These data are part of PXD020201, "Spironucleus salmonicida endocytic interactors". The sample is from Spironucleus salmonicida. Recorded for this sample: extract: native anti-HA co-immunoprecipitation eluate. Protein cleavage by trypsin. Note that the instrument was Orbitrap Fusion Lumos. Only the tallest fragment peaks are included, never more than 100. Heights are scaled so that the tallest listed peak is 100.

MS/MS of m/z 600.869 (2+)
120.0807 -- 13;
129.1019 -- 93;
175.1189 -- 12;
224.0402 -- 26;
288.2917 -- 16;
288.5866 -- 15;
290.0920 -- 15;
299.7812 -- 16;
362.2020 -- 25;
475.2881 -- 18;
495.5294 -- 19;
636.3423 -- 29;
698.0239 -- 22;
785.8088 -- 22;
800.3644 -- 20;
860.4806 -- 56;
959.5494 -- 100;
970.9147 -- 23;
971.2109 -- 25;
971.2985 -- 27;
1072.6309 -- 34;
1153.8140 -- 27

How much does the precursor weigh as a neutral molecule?
1199.723 Da, where the mass equals 2 times (m/z − 1.00728).

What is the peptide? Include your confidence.
KLVSANLITNK, 99%

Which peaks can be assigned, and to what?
[(959.5494, "y9"), (129.1019, "y1-H2O"), (860.4806, "y8"), (1072.6309, "y10"), (362.2020, "y3"), (475.2881, "y4")]

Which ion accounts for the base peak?
m/z 959.5494, ion y9, the last 9 residues (VSANLITNK), charge 1+.

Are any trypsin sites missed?
The number of missed sites is 1: after K1.